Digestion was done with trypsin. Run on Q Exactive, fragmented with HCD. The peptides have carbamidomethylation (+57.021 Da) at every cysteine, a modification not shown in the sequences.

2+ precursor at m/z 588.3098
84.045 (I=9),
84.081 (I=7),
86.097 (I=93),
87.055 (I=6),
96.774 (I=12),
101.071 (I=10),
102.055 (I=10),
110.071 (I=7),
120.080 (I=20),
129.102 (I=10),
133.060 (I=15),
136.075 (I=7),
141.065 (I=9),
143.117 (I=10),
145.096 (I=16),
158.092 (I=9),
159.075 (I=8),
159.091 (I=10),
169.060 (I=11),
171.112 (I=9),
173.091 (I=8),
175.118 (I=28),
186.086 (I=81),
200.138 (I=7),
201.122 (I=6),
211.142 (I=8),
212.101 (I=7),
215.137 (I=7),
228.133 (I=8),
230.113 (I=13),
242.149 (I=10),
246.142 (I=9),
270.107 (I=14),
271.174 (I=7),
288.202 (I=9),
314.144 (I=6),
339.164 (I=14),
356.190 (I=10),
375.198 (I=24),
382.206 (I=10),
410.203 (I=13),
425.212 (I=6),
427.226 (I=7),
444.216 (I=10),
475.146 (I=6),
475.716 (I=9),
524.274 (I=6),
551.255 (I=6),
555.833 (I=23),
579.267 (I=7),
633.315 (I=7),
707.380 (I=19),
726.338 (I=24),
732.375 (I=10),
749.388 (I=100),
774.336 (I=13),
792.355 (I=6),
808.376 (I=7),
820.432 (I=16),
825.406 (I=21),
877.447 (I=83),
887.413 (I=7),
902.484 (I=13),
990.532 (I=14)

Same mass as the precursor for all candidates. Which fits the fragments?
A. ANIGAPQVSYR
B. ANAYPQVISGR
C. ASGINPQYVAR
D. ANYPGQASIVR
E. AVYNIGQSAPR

Chosen: A (ANIGAPQVSYR). Compare the matched b and y ions: 10 for A, 3 for B, 2 for C, 3 for D and 2 for E.

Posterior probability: 0.99
Annotated peaks: y1 175.118; y3 425.212; y6 749.388; y6++ 375.198; y7 820.432; y8 877.447; y9 990.532; b2 186.086; b4 356.190; b5 427.226; b2-NH3 169.060; b4-NH3 339.164; b5-NH3 410.203; a2 158.092; a3 271.174; internal IG-CO 143.117; internal IG 171.112; internal NI-CO 200.138; internal NI 228.133; internal IGA 242.149; Q-NH3 immonium 84.045; L/I immonium 86.097; N immonium 87.055; Q immonium 101.071; Y immonium 136.075